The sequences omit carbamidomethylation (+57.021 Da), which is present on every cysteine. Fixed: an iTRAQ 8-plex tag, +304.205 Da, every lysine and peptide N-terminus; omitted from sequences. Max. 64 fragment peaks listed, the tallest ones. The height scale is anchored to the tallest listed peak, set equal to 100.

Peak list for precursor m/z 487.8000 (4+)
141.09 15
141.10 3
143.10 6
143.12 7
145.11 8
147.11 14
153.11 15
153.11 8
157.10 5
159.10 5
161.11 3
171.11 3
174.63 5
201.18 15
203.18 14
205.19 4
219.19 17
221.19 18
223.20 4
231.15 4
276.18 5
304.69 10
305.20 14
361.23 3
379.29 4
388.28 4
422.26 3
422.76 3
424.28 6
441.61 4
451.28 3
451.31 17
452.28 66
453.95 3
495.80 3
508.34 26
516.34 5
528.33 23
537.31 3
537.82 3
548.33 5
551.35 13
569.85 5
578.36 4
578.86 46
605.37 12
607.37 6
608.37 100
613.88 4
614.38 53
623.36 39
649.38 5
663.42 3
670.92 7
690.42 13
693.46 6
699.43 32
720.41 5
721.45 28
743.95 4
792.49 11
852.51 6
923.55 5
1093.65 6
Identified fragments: 451.31 -> y1+ | 508.34 -> y2+ | 623.36 -> y3+ | 528.33 -> y4++ | 578.86 -> y5++ | 614.38 -> y6++ | 670.92 -> y7++ | 699.43 -> y8++ | 452.28 -> b1+ | 551.35 -> b2+ | 608.37 -> b3+ | 721.45 -> b4+ | 792.49 -> b5+ | 663.42 -> b7++ | 569.85 -> y5-H2O++ | 690.42 -> y8-H2O++ | 424.28 -> a1+ | 693.46 -> a4+ | 143.12 -> int GL-CO | 157.10 -> int VG | 171.11 -> int GL | 548.33 -> int KD | 649.38 -> int TKD | 720.41 -> int ATKD
Candidates:
- FVGLATKDGK, probability 99%
Formula: C68[13C]21H150N21[15N]3O23; Intensity explained: 65%; Bonds covered: 9 of 9; Precursor neutral mass: 1947.171 Da

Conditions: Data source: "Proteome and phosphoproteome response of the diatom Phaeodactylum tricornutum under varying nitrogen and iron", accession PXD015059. Species sampled: Phaeodactylum tricornutum. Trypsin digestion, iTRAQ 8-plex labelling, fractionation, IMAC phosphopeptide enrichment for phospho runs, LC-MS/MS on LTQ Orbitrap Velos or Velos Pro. The sample: material: cells; fraction: fraction 1. Spectra from LTQ Orbitrap Velos.